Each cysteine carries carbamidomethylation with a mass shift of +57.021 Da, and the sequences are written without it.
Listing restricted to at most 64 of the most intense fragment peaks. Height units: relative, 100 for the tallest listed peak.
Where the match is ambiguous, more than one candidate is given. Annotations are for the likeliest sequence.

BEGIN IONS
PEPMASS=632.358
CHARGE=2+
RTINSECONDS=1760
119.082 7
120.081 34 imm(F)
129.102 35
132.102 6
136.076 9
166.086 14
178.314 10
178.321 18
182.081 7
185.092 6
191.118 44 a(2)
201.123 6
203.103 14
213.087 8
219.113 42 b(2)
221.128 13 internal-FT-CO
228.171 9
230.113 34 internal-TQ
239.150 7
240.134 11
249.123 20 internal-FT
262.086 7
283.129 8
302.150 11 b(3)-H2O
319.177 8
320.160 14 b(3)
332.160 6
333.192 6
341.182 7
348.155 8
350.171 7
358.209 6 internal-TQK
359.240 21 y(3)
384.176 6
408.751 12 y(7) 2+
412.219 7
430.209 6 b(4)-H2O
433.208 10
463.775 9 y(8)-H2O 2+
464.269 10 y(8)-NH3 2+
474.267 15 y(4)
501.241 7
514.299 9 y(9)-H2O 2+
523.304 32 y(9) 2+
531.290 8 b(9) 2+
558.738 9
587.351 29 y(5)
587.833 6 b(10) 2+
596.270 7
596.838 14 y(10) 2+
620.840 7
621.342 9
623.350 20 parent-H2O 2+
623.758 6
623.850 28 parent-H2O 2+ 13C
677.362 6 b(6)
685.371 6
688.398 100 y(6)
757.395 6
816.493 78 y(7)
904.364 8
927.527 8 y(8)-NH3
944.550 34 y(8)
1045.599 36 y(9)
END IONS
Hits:
* AFTQKTIDRLA - 0.99
Modifications: none; Calculated monoisotopic mass: 1262.6983 Da; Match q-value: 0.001; Measured neutral mass: 1262.701 Da; Cleavage: one end was not made by the enzyme

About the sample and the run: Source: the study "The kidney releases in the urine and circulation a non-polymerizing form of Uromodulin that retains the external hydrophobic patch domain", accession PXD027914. The sample under study is from Homo sapiens. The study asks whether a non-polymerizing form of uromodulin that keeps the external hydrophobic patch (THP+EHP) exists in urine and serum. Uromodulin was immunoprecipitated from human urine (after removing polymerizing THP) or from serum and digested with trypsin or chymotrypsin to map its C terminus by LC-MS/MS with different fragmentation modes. Recorded for this sample: method: Orbitrap Fusion Lumos, chymotrypsin digest, EThcD. The digesting enzyme was chymotrypsin. Tandem mass spectra were obtained by HCD.